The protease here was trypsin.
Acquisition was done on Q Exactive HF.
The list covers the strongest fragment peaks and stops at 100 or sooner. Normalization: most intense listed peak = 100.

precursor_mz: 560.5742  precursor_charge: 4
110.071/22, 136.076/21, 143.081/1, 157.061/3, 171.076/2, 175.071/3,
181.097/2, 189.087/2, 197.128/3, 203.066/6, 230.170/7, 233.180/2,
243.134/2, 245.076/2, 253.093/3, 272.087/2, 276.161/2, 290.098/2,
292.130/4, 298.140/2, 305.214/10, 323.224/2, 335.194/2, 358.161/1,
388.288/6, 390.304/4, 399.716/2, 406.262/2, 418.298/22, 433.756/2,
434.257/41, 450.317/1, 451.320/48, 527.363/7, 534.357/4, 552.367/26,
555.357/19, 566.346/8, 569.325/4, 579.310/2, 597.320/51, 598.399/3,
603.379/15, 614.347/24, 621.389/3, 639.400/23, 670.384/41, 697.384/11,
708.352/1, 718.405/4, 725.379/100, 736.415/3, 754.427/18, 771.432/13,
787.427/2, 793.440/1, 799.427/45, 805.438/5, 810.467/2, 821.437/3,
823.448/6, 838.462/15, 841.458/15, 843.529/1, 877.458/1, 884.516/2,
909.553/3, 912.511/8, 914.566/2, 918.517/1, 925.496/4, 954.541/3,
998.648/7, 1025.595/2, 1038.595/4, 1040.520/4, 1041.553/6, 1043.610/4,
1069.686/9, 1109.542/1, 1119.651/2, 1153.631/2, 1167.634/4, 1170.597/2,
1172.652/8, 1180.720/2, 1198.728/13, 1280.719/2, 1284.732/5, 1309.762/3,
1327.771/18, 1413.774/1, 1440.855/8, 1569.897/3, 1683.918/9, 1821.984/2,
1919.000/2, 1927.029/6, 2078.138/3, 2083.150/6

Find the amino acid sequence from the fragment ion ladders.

Neutral precursor mass: 2238.268 Da, from m/z 560.5742 at charge 4+.

From a start of water plus a proton (19.018), the y ions read from the C-terminal end:
y1 451.320: +432.302 = K(+304.21)
y2 566.346: +115.026 = D
y3 998.648: +432.302 = K(+304.21)
y4 1069.686: +71.038 = A
y5 1198.728: +129.042 = E
y6 1327.771: +129.043 = E
y7 1440.855: +113.084 = L/I
y8 1569.897: +129.042 = E
y10 1821.984: +252.087 = a gap (could be D + H, in either order)
How far from the last y ion to MH+? 417.29 = L/I with the terminal +304.21

b series, read from the N-terminus, beginning at a proton (1.007):
b1 418.298: +417.291 = L/I with the terminal +304.21
b2 555.357: +137.059 = H
b3 670.384: +115.027 = D
b4 799.427: +129.043 = E
b5 912.511: +113.084 = L/I
b6 1041.553: +129.042 = E
b7 1170.597: +129.044 = E

matched_peptide = [+304.2071]-LHDELEEAK[+304.2071]DK[+304.2071]; calculated_mass = 2238.268 Da. Caveat: nothing in these steps tells L from I.

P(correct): 0.99
Peak labels: 451.320 y1 +K[+304.2071]; 566.346 y2 +D; 998.648 y3 +K[+304.2071]; 1069.686 y4 +A; 1198.728 y5 +E; 1327.771 y6 +E; 1440.855 y7 +L; 1569.897 y8 +E; 1821.984 y10 +HD; 418.298 b1 +[+304.2071]-L; 555.357 b2 +H; 670.384 b3 +D; 799.427 b4 +E; 912.511 b5 +L; 1041.553 b6 +E; 1170.597 b7 +E; 1180.720 y5-18; 1309.762 y6-18; 390.304 a1; 527.363 a2; 771.432 a4; 884.516 a5; 358.161 int DEL; 110.071 immonium H; 305.214 intact tag
Probably mixed in: [+304.2071]-EYQLSDSTK[+304.2071] (3+), giving 552.367 y2; 597.320 b2; 639.400 y3; 725.379 b3; 754.427 y4; 838.462 b4; 841.458 y5; 925.496 b5; 954.541 y6; 1040.520 b6